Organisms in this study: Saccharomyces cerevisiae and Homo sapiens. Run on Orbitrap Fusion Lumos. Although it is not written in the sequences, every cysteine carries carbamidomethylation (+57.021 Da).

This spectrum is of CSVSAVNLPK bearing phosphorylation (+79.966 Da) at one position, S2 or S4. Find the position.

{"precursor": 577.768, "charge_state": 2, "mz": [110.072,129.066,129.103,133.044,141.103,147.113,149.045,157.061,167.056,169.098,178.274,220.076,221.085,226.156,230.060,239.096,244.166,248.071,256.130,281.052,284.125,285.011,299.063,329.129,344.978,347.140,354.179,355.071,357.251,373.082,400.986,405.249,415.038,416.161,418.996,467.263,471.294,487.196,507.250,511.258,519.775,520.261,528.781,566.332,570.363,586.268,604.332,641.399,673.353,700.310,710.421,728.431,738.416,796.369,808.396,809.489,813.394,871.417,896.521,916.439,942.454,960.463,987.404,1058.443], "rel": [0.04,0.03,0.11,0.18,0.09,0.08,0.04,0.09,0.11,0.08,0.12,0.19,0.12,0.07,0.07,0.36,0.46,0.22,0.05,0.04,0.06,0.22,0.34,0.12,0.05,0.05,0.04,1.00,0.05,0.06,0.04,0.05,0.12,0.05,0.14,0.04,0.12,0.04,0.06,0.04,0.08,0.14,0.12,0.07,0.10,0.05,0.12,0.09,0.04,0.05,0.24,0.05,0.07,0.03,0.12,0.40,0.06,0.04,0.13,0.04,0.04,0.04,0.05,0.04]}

S4 is the site: CSVS[Phospho]AVNLPK. The ions b2 at 248.071, b3 at 347.140 and y7 at 808.396 fit S4 and not S2.

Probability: 99%
Marked peaks:
* 147.113 = y1
* 244.166 = y2
* 357.251 = y3
* 471.294 = y4
* 570.363 = y5
* 641.399 = y6
* 808.396 = y7
* 248.071 = b2
* 347.140 = b3
* 129.103 = y1-H2O
* 226.156 = y2-H2O
* 710.421 = y7-H3PO4
* 809.489 = y8-H3PO4
* 405.249 = y8-H3PO4++
* 896.521 = y9-H3PO4
* 230.060 = b2-H2O
* 329.129 = b3-H2O
* 416.161 = b4-H3PO4
* 487.196 = b5-H3PO4
* 586.268 = b6-H3PO4
* 700.310 = b7-H3PO4
* 813.394 = b8-H3PO4
* 133.044 = a1
* 220.076 = a2
* 528.781 = parent-H3PO4++